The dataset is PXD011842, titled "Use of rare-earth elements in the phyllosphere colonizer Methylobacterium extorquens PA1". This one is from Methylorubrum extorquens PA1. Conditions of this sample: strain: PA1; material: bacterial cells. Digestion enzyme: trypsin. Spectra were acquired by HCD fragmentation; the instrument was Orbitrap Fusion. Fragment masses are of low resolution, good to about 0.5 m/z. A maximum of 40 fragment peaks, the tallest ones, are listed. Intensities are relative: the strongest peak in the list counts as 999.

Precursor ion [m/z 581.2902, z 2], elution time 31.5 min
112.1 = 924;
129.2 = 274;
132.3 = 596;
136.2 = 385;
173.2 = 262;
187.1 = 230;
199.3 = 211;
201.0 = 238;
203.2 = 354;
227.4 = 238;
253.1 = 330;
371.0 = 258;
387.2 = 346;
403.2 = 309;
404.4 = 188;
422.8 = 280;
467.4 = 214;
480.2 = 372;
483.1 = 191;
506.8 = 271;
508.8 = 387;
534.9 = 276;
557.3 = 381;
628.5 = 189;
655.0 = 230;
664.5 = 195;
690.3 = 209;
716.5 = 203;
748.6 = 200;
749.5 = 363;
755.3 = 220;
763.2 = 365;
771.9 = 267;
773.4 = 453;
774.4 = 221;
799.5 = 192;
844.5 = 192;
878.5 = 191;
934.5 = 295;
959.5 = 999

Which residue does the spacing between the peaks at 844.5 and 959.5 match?
The step is 115.0; aspartate (D) has residue mass 115.0 and matches it.

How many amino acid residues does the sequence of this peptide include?
11 residues in total.

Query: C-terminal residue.
Residue: leucine or isoleucine (L/I).

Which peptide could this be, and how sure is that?
IRTGETDADAL
Match probability: 0.99
Other contenders: none in contention

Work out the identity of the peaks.
132.3 [y1], 203.2 [y2], 253.1 [b2-NH3], 387.2 [b7++], 422.8 [b8++], 480.2 [b9++], 557.3 [b5], 755.3 [b7-H2O], 773.4 [b7], 774.4 [b7 M+1], 844.5 [b8], 959.5 [b9]

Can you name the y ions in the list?
y1 and y2.

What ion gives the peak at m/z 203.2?
m/z 203.2 is y2: the last 2 residues (AL), charge 1+.

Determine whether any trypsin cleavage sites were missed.
No cut occurred after R2, so the count is 1.